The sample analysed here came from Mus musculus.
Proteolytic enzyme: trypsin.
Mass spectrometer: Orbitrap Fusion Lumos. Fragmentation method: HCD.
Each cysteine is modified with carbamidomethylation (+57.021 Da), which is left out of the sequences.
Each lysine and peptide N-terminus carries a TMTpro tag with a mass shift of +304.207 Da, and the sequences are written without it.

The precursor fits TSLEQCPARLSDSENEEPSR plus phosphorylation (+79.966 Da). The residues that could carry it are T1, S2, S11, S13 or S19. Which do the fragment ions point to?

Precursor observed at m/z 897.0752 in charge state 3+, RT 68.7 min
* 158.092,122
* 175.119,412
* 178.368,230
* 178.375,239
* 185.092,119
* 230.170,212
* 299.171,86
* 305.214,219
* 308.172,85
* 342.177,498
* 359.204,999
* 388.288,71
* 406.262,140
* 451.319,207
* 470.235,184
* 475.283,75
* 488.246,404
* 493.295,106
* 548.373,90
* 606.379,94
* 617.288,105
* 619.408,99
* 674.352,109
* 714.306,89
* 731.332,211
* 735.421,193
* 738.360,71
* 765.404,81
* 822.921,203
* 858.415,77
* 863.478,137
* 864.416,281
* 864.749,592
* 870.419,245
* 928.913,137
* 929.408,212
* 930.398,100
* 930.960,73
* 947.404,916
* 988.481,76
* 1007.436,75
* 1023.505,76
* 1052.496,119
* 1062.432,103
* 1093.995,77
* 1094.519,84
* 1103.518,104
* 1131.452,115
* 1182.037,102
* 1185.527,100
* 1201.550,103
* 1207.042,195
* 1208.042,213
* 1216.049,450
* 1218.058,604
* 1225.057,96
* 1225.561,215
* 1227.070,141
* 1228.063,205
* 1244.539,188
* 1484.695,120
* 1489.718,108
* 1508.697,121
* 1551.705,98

Modification at S11 explains y8 at 947.404 and y9 at 1062.432; modification at S13 does not. Putting the modification on S11 matches y3 at 359.204, y4 at 488.246 and y8 at 947.404; putting it on S19 does not. S11, not S2, is consistent with b9 2+ at 674.352, b4 at 735.421 and b5 at 863.478. The modification is on S11: TSLEQCPARLS[+79.9663]DSENEEPSR.

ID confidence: near certain
Fragment ions: 158.092 y1-NH3 | 175.119 y1 | 185.092 int PS | 305.214 cleaved tag | 342.177 y3-NH3 | 359.204 y3 | 406.262 b1 | 470.235 y4-H2O | 475.283 b2-H2O | 488.246 y4 | 493.295 b2 | 606.379 b3 | 617.288 y5 | 674.352 b9 2+ | 714.306 y6-NH3 | 731.332 y6 | 735.421 b4 | 765.404 b11-H3PO4 2+ | 822.921 b12-H3PO4 2+ | 863.478 b5 | 864.416 parent-H3PO4 3+ | 864.749 parent-H3PO4 3+ isotope | 928.913 y16-H3PO4 2+ | 929.408 y16-H3PO4 2+ isotope | 930.960 b14-H3PO4 2+ | 947.404 y8 | 1023.505 b6 | 1052.496 b16-H3PO4 2+ | 1062.432 y9 | 1131.452 y10-H3PO4 | 1244.539 y11-H3PO4